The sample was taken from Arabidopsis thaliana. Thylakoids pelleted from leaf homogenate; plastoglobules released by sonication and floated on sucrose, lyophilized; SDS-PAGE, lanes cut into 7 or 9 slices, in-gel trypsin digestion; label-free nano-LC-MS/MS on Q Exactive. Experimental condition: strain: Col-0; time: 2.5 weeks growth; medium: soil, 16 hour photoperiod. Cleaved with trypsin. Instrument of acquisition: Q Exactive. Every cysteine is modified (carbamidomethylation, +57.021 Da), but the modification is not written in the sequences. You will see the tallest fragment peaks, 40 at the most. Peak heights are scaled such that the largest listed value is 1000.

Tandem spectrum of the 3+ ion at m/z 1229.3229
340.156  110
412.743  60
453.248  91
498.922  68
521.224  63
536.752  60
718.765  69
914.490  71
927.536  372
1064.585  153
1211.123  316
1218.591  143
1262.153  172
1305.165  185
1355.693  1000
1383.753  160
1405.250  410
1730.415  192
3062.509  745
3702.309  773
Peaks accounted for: 927.54 is y8, 1064.59 is y9 +H, 1211.12 is y21++, 1305.17 is y23++ +ST, 1355.69 is y24++ +T, 1405.25 is y25++ +V, 1730.42 is y31++, 453.25 is internal-PQNL
Leading candidate: LIPTPQNLVTSTPLTTTYESFFGLHPLSQVLDR
Est. probability: 60%
Lower-ranked matches: -
Observed mass: 3684.947 Da